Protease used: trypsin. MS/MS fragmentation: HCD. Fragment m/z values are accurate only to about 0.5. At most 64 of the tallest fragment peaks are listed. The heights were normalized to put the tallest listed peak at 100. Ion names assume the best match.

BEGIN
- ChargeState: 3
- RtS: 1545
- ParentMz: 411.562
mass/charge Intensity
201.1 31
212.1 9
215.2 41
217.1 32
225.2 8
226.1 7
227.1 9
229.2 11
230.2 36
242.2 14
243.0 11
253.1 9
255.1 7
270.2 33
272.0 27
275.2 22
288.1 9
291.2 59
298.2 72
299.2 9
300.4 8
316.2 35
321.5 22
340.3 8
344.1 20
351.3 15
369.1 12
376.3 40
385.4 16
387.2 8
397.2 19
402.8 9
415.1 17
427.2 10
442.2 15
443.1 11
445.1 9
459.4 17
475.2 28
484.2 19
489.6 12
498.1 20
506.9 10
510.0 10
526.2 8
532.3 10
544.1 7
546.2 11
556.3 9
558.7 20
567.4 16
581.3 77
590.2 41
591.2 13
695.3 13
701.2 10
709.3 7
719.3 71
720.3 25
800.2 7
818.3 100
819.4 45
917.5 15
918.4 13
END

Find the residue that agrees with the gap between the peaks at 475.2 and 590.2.
The match is aspartate (D): gap 115.0, residue mass 115.0.

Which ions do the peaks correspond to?
b2	215.2
y2	275.2
a3	288.1
b3	316.2
y3	376.3
a4	387.2
b4-18	397.2
b4	415.1
y8^2	459.4
y4	475.2
y9^2	510.0
b10^2	544.1
y10^2	567.4
y5	590.2
y5 M+1	591.2
y6	719.3
y6 M+1	720.3
y7	818.3
y7 M+1	819.4
y8	917.5

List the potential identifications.
- VDTVVEDVTKK - near certain

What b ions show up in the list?
b2, b3, b4 and b10.

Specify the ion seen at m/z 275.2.
For m/z 275.2, the assignment is y2: the last 2 residues (KK), charge 1+.

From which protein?
ABC transporter guanosine-binding protein NupN (nupN, O05252), residues 285 to 295.